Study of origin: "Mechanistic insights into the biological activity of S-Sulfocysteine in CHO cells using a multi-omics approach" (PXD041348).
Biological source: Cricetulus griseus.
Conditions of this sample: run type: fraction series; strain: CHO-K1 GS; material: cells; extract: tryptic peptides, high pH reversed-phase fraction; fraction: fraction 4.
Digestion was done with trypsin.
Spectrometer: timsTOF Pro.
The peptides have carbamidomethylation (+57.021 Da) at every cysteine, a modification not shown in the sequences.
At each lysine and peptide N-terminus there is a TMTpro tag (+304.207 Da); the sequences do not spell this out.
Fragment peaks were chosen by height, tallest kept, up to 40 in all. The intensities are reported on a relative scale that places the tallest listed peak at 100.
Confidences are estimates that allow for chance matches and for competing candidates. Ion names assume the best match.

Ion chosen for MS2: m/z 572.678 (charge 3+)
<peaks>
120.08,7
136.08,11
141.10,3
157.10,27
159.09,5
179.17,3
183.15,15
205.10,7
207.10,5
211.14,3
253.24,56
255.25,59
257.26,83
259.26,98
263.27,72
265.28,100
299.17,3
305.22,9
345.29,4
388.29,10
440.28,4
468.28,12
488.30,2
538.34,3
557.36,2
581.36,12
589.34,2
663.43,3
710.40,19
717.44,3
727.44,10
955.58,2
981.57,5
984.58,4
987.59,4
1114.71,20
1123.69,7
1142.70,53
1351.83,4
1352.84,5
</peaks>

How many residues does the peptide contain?
It has 9 residues.

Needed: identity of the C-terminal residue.
Leucine or isoleucine [L/I].

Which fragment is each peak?
468.28,b1 +Y
581.36,b2 +L
710.40,b3 +E
1142.70,b4 +K
1352.84,b6 +PI
440.28,a1
1114.71,a4
136.08,Y immonium
305.22,whole tag

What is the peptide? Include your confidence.
YLEKPITML (0.99)

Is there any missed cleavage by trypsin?
None.

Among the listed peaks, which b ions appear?
b1, b2, b3, b4 and b6.

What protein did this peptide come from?
Acetyltransferase component of pyruvate dehydrogenase complex (Dlat, G3H2H5), residues 637 to 645.